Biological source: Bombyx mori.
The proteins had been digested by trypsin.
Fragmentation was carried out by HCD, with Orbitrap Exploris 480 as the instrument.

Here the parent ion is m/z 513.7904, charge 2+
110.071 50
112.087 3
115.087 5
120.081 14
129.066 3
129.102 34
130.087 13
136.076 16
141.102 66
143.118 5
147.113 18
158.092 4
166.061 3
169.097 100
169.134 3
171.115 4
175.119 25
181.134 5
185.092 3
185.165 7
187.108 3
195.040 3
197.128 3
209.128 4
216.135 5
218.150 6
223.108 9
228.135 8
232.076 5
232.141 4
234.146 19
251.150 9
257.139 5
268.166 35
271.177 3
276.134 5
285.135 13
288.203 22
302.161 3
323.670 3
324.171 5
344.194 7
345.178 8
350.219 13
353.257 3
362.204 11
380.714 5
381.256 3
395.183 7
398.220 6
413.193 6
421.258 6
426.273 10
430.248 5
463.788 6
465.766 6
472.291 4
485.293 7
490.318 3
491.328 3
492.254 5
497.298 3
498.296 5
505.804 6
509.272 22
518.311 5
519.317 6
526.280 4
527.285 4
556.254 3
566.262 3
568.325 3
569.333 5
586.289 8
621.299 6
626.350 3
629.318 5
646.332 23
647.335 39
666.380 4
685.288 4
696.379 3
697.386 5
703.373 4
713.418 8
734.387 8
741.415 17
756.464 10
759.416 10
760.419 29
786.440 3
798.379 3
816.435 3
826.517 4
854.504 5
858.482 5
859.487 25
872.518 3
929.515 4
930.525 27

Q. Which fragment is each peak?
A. 110.071 [imm H] | 120.081 [imm F] | 129.102 [y1-H2O] | 130.087 [y1-NH3] | 141.102 [a2] | 147.113 [y1] | 169.097 [b2] | 216.135 [y2-H2O] | 234.146 [y2] | 251.150 [int. IH] | 257.139 [int. HF-CO] | 268.166 [b3] | 276.134 [int. FQ] | 285.135 [int. HF] | 323.670 [y5^2] | 344.194 [y3-H2O] | 345.178 [y3-NH3] | 350.219 [int. VIH] | 362.204 [y3] | 398.220 [int. IHF] | 413.193 [int. HFQ] | 421.258 [int. AVIH] | 490.318 [a5] | 509.272 [y4] | 518.311 [b5] | 526.280 [int. IHFQ] | 646.332 [y5] | 759.416 [y6] | 858.482 [y7] | 929.515 [y8]

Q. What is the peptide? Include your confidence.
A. PAVIHFQSK, probability 0.99

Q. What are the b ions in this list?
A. b2, b3 and b5.